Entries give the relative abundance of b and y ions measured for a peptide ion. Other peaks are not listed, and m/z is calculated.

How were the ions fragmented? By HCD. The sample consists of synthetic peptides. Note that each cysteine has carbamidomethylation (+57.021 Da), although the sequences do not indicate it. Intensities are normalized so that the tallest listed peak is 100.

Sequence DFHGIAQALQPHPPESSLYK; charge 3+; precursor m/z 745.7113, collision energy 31
* 147.11/44 (y1)
* 310.18/29 (y2)
* 400.16/53 (b3)
* 420.70/7 (b8^2)
* 457.18/44 (b4)
* 460.74/22 (y8^2)
* 570.27/21 (b5)
* 577.80/15 (y10^2)
* 641.30/12 (b6)
* 641.82/8 (y11^2)
* 658.33/54 (b12^2)
* 698.37/10 (y12^2)
* 769.36/11 (b7)
* 823.42/22 (y7)
* 833.43/24 (y15^2)
* 840.40/32 (b8)
* 889.98/12 (y16^2)
* 918.49/36 (y17^2)
* 920.47/100 (y8)
* 953.48/17 (b9)
* 1081.54/26 (b10)
* 1154.58/32 (y10)

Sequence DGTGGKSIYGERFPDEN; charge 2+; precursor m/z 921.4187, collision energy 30
* 133.06/4 (y1)
* 173.06/3 (b2)
* 262.10/5 (y2)
* 274.10/9 (b3)
* 331.12/4 (b4)
* 388.15/24 (b5)
* 474.18/39 (y4)
* 516.24/30 (b6)
* 603.27/39 (b7)
* 611.30/8 (b12^2)
* 621.25/16 (y5)
* 684.83/12 (b13^2)
* 716.36/26 (b8)
* 727.85/20 (y12^2)
* 733.36/7 (b14^2)
* 756.36/11 (y13^2)
* 777.35/31 (y6)
* 784.87/19 (y14^2)
* 790.87/47 (b15^2)
* 835.39/13 (y15^2)
* 855.39/48 (b16^2)
* 863.91/66 (y16^2)
* 879.42/16 (b9)
* 906.40/13 (y7)
* 963.42/74 (y8)
* 1126.48/100 (y9)
* 1221.59/9 (b12)
* 1239.56/41 (y10)
* 1326.60/100 (y11)
* 1368.65/9 (b13)
* 1454.69/6 (y12)

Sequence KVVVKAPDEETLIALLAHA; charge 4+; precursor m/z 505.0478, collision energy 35
* 206.12/2 (y4^2)
* 227.11/100 (y2)
* 228.17/11 (b2)
* 262.66/11 (y5^2)
* 298.15/54 (y3)
* 313.22/1 (b6^2)
* 327.24/17 (b3)
* 354.72/6 (y7^2)
* 399.56/2 (b11^3)
* 411.24/72 (y4)
* 419.26/3 (b8^2)
* 426.31/31 (b4)
* 461.79/1 (y9^2)
* 483.78/6 (b9^2)
* 524.32/64 (y5)
* 548.31/16 (b10^2)
* 554.40/4 (b5)
* 590.83/12 (y11^2)
* 595.36/100 (y6)
* 598.83/72 (b11^2)
* 625.44/7 (b6)
* 655.37/53 (b12^2)
* 708.44/15 (y7)
* 711.91/8 (b13^2)
* 747.43/4 (b14^2)
* 821.52/1 (y8)
* 837.52/2 (b8)
* 966.56/2 (b9)
* 1095.60/2 (b10)
* 1196.65/3 (b11)
* 1309.74/1 (b12)

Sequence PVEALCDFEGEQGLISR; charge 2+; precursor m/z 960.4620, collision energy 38
* 175.12/48 (y1)
* 197.13/100 (b2)
* 262.15/22 (y2)
* 326.17/89 (b3)
* 375.24/15 (y3)
* 397.21/68 (b4)
* 545.34/17 (y5)
* 673.40/23 (y6)
* 859.46/57 (y8)
* 988.51/25 (y9)
* 1135.57/48 (y10)
* 1250.60/21 (y11)
* 1410.63/52 (y12)
* 1523.72/19 (y13)
* 1594.75/24 (y14)

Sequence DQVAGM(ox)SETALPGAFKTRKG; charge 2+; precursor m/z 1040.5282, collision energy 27
* 244.09/28 (b2)
* 343.16/14 (b3)
* 461.28/6 (y4)
* 589.38/7 (y5)
* 833.93/20 (y16^2)
* 869.45/18 (y17^2)
* 918.99/18 (y18^2)
* 961.56/100 (y9)
* 983.01/23 (y19^2)
* 1003.01/15 (b19^2)
* 1074.64/17 (y10)
* 1119.50/9 (b11)
* 1145.68/15 (y11)
* 1246.73/11 (y12)
* 1375.77/12 (y13)
* 1462.80/17 (y14)

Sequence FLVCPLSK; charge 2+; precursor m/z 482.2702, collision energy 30
* 147.11/11 (y1)
* 234.14/7 (y2)
* 261.16/38 (b2)
* 352.19/8 (y6^2)
* 360.23/3 (b3)
* 408.74/3 (y7^2)
* 444.28/50 (y4)
* 604.31/42 (y5)
* 703.38/100 (y6)
* 816.46/17 (y7)

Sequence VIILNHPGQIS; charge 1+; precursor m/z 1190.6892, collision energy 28
* 106.05/2 (y1)
* 213.16/5 (b2)
* 326.24/11 (b3)
* 439.33/6 (b4)
* 501.27/46 (y5)
* 553.37/18 (b5)
* 638.33/30 (y6)
* 690.43/100 (b6)
* 752.37/20 (y7)
* 787.48/6 (b7)
* 844.50/7 (b8)
* 865.45/13 (y8)
* 972.56/32 (b9)
* 978.54/12 (y9)
* 1085.65/49 (b10)

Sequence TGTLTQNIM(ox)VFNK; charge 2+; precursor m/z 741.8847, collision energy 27
* 147.11/21 (y1)
* 159.08/14 (b2)
* 260.12/81 (b3)
* 261.16/54 (y2)
* 373.21/20 (b4)
* 408.22/74 (y3)
* 474.26/18 (b5)
* 505.26/6 (y8^2)
* 507.29/36 (y4)
* 555.78/15 (y9^2)
* 602.31/12 (b6)
* 612.33/16 (y10^2)
* 654.33/76 (y5)
* 662.85/7 (y11^2)
* 691.36/3 (y12^2)
* 716.36/9 (b7)
* 767.41/32 (y6)
* 829.44/11 (b8)
* 881.45/57 (y7)
* 976.48/7 (b9)
* 1009.51/60 (y8)
* 1075.55/12 (b10)
* 1110.56/100 (y9)
* 1222.61/5 (b11)
* 1223.65/22 (y10)
* 1324.69/2 (y11)
* 1336.66/2 (b12)

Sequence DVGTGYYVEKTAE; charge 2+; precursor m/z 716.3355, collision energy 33
* 148.06/54 (y1)
* 215.10/100 (b2)
* 219.10/32 (y2)
* 272.12/54 (b3)
* 320.15/13 (y3)
* 373.17/18 (b4)
* 420.21/2 (y7^2)
* 448.24/75 (y4)
* 577.28/66 (y5)
* 580.78/1 (y10^2)
* 593.26/9 (b6)
* 676.35/41 (y6)
* 756.32/5 (b7)
* 839.41/40 (y7)
* 1002.48/7 (y8)
* 1059.50/14 (y9)
* 1160.55/3 (y10)
* 1213.57/3 (b11)
* 1217.57/13 (y11)

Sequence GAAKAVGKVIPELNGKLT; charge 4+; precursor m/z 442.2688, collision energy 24
* 120.07/5 (y1)
* 129.07/2 (b2)
* 200.10/1 (b3)
* 209.64/1 (y4^2)
* 233.15/2 (y2)
* 266.66/3 (y5^2)
* 323.20/4 (y6^2)
* 328.20/2 (b4)
* 331.55/7 (b11^3)
* 361.24/2 (y3)
* 374.56/2 (b12^3)
* 391.75/2 (b9^2)
* 399.24/2 (b5)
* 418.27/17 (y4)
* 436.25/1 (y8^2)
* 448.29/60 (b10^2)
* 496.82/13 (b11^2)
* 498.30/8 (b6)
* 532.31/37 (y5)
* 549.67/1 (b17^3)
* 555.32/2 (b7)
* 561.34/100 (b12^2)
* 617.88/9 (b13^2)
* 645.39/6 (y6)
* 683.42/2 (b8)
* 782.49/1 (b9)
* 895.57/5 (b10)